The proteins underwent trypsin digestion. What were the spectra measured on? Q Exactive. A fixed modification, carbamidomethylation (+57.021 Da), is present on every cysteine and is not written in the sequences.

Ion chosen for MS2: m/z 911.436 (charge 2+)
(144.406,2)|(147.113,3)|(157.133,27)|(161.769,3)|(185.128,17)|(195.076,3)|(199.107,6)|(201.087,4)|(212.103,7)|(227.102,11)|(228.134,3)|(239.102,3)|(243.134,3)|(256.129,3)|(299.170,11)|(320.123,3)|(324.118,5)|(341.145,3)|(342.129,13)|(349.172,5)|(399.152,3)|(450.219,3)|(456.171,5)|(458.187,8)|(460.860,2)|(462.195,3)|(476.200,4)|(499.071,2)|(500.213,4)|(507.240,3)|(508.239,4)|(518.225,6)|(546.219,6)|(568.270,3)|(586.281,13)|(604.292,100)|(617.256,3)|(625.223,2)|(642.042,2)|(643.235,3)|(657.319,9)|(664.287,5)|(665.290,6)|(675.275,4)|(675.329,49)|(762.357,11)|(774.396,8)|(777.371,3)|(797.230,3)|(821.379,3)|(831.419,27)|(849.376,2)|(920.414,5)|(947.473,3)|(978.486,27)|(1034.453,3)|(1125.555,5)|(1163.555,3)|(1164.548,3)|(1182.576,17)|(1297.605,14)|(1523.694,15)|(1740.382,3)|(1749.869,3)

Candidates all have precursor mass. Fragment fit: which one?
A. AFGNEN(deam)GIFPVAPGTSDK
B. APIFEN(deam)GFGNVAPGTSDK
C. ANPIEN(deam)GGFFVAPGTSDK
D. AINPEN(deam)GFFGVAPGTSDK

It is D, AINPEN(deam)GFFGVAPGTSDK. Ion types: b and y; matched: 7 for A, 7 for B, 10 for C and 16 for D.

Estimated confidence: 99%
Assignments: 604.292 (y6), 675.329 (y7), 978.486 (y10), 831.419 (y9), 157.133 (a2), 185.128 (b2), 1182.576 (y12), 1523.694 (y15), 1297.605 (y13), 342.129 (int PEN(deam)), 586.281 (y6-H2O), 299.170 (b3), 762.357 (y15 2+), 227.102 (int PE), 657.319 (y7-H2O), 458.187 (int PGTSD), 774.396 (y8), 212.103 (int NP), 199.107 (int PE-CO), 546.219 (int PEN(deam)GF), 1125.555 (y11), 349.172 (y3), 456.171 (int NPEN(deam)), 324.118 (int PEN(deam)-H2O), 508.239 (b5-NH3), 399.152 (int PEN(deam)G), 228.134 (int IN), 450.219 (y4), 147.113 (y1), 507.240 (y5), 256.129 (int PGT), 320.123 (int N(deam)GF), 341.145 (int NPE)